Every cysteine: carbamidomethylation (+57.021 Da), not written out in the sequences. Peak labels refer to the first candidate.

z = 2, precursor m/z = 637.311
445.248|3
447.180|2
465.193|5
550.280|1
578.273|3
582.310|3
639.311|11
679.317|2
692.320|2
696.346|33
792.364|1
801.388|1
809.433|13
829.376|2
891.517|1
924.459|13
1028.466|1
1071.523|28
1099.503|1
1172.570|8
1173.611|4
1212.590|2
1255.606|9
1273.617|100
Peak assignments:
y4+ 445.248
b4-H2O+ 447.180
b4+ 465.193
a5+ 550.280
b5+ 578.273
y5+ 582.310
y7-NH3+ 679.317
b7+ 692.320
y7+ 696.346
y8+ 809.433
b8+ 829.376
y9+ 924.459
b10+ 1028.466
y10+ 1071.523
b11+ 1099.503
y11+ 1172.570
parent+ 1273.617
Proposed sequence: TTFDLGGHAQAR
Chance of being right: 0.99
Theoretical neutral mass: 1272.6211 Da; Matched intensity: 88%; Cleavages seen: 9 of 11; From protein: Small COPII coat GTPase SAR1 (PDIGIT_LOCUS2613, A0A9W4U484); Position in protein: 140-151; Cleavage: one end was not made by the enzyme

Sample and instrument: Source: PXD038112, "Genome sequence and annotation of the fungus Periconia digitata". The sample comes from Periconia digitata. Sample details: strain: Y3 (CNCM I-4278); material: mycelium. Proteins were proteolysed with trypsin. MS used: timsTOF Pro.